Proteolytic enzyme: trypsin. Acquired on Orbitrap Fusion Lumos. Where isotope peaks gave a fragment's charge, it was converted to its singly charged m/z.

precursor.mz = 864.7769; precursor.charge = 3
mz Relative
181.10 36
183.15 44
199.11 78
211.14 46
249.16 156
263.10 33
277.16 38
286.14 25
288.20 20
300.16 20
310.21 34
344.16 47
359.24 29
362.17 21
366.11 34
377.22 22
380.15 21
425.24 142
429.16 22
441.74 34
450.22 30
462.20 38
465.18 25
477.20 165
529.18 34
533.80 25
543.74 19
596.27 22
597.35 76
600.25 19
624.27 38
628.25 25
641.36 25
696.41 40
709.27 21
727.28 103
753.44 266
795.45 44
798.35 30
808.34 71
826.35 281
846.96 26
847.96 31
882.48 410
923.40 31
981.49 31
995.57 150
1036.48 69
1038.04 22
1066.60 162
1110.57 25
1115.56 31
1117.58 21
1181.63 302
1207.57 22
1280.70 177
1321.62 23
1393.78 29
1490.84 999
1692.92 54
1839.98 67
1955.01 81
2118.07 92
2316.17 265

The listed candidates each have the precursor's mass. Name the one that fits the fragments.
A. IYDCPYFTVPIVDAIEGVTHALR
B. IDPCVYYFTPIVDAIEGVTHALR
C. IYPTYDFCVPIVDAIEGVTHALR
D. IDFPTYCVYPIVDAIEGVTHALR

C, that is, IYPTYDFCVPIVDAIEGVTHALR. b and y ions matched in the spectrum: 18 for A, 15 for B, 23 for C and 15 for D.

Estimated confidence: almost certain, 99%
Peak identities: 181.10 int PT-18 | 183.15 int PI-28 | 199.11 int PT | 211.14 int PI | 249.16 a2 | 263.10 int DF | 277.16 b2 | 286.14 int VDA | 288.20 y2 | 300.16 int DAI | 310.21 int VPI | 344.16 int YPT-18 | 359.24 y3 | 362.17 int YPT | 366.11 int DFC | 377.22 y7^2 | 380.15 int TYD | 425.24 int PIVD | 441.74 y8^2 | 465.18 int DFCV | 477.20 int PTYD | 529.18 int YDFC | 533.80 y10^2 | 597.35 y5 | 624.27 int PTYDF | 696.41 y6 | 727.28 int PTYDFC | 753.44 y7 | 795.45 y15^2 | 846.96 y16^2 | 882.48 y8 | 995.57 y9 | 1066.60 y10 | 1181.63 y11 | 1280.70 y12 | 1393.78 y13 | 1490.84 y14 | 1692.92 y16 | 1839.98 y17 | 1955.01 y18 | 2118.07 y19 | 2316.17 y21